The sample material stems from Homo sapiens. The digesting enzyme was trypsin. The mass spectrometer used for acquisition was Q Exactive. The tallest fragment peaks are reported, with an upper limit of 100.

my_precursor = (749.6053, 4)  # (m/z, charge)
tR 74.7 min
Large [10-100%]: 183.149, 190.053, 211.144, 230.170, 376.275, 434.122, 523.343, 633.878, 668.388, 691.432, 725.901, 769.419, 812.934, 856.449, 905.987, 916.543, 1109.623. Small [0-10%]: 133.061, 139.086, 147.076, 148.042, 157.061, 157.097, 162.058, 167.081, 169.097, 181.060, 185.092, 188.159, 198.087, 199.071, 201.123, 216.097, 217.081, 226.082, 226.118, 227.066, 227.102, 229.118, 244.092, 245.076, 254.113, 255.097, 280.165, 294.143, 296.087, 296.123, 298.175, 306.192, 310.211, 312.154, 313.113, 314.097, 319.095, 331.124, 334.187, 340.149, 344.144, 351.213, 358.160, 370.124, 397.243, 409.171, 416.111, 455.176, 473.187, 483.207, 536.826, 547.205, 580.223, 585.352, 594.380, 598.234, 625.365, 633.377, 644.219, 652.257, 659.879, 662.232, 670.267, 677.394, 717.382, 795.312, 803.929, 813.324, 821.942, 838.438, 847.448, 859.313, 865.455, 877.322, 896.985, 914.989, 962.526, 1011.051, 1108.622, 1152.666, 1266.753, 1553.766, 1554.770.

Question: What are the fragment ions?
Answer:
376.275  y1 +K[+229.1629]
523.343  y2 +F
594.380  y3 +A
691.432  y4 +P
916.543  y6 +PQ
536.826  y7(2+) +R
585.352  y8(2+) +P
1266.753  y9 +P
633.878  y9(2+)
717.382  y10(2+) +S[+79.9663]
190.053  b1 +[+42.0106]-M[+15.9949]
319.095  b2 +E
434.122  b3 +D
547.205  b4 +L
662.232  b5 +D
877.322  b7 +QS
1152.666  y8-17
625.365  y9-17(2+)
668.388  y10-98(2+)
725.901  y11-98(2+)
769.419  y12-98(2+)
812.934  y13-98(2+)
856.449  y14-98(2+)
905.987  y15-98(2+)
962.526  y16-98(2+)
1011.051  y17-98(2+)
255.097  b2-64
370.124  b3-64
416.111  b3-18
483.207  b4-64
598.234  b5-64
644.219  b5-18
813.324  b7-64
859.313  b7-18
162.058  a1
157.097  int SP-28
167.081  int SP-18
169.097  int PA
183.149  int PL-28
185.092  int SP
198.087  int QS-18
201.123  int DL-28
211.144  int PL
216.097  int QS
217.081  int ED-28
226.118  int PQ
227.066  int ED-18
229.118  int DL
244.092  int DQ
245.076  int ED
280.165  int SPL-18
298.175  int SPL
310.211  int PLV
313.113  int DQS-18
331.124  int DQS
340.149  int EDL-18
344.144  int DLD
351.213  int PPR
358.160  int EDL
397.243  int SPLV
473.187  int EDLD
230.170  tag ion

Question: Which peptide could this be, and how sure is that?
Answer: {"[+42.0106]-M[+15.9949]EDLDQSPLVSSSDS[+79.9663]PPRPQPAFK[+229.1629]": "98%"}